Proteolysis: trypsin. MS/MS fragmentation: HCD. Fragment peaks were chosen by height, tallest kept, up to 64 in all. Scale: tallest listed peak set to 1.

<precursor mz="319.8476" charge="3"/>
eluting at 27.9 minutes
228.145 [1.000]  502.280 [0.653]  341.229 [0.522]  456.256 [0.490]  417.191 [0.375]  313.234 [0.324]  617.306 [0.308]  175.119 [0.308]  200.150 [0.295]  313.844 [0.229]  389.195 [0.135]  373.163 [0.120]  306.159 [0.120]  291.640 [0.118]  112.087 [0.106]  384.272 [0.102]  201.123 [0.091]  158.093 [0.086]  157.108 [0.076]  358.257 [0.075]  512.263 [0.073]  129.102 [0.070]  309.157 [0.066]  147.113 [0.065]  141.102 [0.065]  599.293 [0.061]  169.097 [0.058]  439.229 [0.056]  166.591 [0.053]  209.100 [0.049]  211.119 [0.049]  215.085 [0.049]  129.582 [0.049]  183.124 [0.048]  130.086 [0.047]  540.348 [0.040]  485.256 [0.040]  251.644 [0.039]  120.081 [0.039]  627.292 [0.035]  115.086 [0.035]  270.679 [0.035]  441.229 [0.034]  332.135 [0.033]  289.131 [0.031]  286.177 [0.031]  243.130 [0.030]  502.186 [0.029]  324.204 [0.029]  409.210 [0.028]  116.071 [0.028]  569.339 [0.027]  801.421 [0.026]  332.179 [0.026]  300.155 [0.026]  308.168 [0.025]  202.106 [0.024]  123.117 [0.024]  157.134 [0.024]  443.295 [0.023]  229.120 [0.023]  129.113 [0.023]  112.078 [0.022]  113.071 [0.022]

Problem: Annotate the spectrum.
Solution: b2 228.15, y4 502.28, b3 341.23, b4 456.26, a3 313.23, y5 617.31, y1 175.12, a2 200.15, prec-H2O+++ 313.84, y3 389.20, y2 306.16, imm. R-NH3 112.09, y1-NH3 158.09, y1-H2O 157.11, y5++ 309.16, y5-H2O 599.29, b4-NH3 439.23, b2-NH3 211.12, internal T(-18.01)M 215.09, y4-NH3 485.26, y4++ 251.64, y2-NH3 289.13, y4-NH3++ 243.13, b3-NH3 324.20, b5 569.34, y7 801.42, y5-H2O++ 300.16, a1 129.11

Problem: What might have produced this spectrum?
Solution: RALDLT(-18.01)MR (prob. 0.90)

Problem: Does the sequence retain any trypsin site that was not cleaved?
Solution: Cleavage was missed after R1, for a total of 1.

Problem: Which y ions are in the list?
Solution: y1, y2, y3, y4, y5 and y7.

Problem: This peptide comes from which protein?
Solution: Cytochrome b-c1 complex subunit 7 (Uqcrb, Q9D855, Mus musculus), residues 65 to 72.